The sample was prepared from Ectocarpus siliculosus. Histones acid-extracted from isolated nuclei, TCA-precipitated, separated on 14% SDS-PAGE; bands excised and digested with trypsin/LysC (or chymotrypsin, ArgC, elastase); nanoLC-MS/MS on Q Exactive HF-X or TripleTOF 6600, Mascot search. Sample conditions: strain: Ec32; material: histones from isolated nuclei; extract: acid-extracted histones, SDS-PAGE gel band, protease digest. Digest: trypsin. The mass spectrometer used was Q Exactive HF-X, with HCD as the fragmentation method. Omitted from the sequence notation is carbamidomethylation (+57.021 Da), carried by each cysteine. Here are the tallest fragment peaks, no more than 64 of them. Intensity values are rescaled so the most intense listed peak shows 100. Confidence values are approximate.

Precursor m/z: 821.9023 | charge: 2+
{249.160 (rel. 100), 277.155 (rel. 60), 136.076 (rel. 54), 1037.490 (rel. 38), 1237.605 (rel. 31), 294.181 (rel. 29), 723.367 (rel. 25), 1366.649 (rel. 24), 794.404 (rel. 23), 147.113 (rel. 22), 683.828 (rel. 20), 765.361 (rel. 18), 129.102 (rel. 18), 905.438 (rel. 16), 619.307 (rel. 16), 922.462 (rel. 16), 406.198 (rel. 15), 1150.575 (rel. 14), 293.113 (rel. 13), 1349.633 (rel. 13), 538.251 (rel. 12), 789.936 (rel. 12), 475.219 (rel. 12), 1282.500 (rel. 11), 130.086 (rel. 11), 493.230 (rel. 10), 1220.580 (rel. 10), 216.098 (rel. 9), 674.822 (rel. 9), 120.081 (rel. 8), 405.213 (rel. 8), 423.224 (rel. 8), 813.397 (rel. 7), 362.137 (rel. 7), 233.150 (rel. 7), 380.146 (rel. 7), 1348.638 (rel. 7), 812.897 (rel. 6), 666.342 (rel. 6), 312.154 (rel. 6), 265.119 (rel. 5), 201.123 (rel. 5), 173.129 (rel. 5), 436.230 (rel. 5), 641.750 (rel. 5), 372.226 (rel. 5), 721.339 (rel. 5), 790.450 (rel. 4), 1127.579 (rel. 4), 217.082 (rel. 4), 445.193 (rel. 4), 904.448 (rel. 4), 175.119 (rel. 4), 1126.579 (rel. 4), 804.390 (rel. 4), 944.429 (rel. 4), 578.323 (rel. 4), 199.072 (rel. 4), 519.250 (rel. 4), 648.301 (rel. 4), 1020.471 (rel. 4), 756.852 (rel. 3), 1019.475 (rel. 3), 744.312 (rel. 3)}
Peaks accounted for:
- 120.081: imm. F
- 129.102: y1-H2O
- 130.086: y1-NH3
- 136.076: imm. Y
- 147.113: y1
- 173.129: internal SL-CO
- 199.072: internal ES-H2O
- 201.123: internal SL
- 217.082: internal ES
- 249.160: a2
- 265.119: internal YE-CO
- 277.155: b2
- 293.113: internal YE
- 294.181: y2
- 362.137: internal YES-H2O
- 380.146: internal YES
- 405.213: y3-H2O
- 406.198: b3
- 423.224: y3
- 445.193: internal ESLD
- 475.219: b4-H2O
- 493.230: b4
- 519.250: y9(2+)
- 538.251: y4
- 619.307: y11(2+)
- 666.342: y5
- 674.822: y12-H2O(2+)
- 683.828: y12(2+)
- 721.339: b6
- 723.367: y6
- 756.852: y13-NH3(2+)
- 765.361: y13(2+)
- 794.404: y7
- 812.897: precursor-H2O(2+)
- 813.397: precursor-H2O(2+) 13C
- 904.448: y8-H2O
- 905.438: y8-NH3
- 922.462: y8
- 1019.475: y9-H2O
- 1020.471: y9-NH3
- 1037.490: y9
- 1150.575: y10
- 1220.580: b11
- 1237.605: y11
- 1348.638: y12-H2O
- 1349.633: b12
- 1366.649: y12
Best match: LYESLDQAGKDEFK (99%)
Formula: C73H111N17O26
Calculated monoisotopic mass: 1641.7886 Da
Mass error: +0.9 ppm
Intensity explained: 89%
Cleavages seen: 13 of 13
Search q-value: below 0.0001
Protein's organism: Ectocarpus siliculosus
Precursor neutral mass: 1641.790 Da
Order not shown by the fragments: none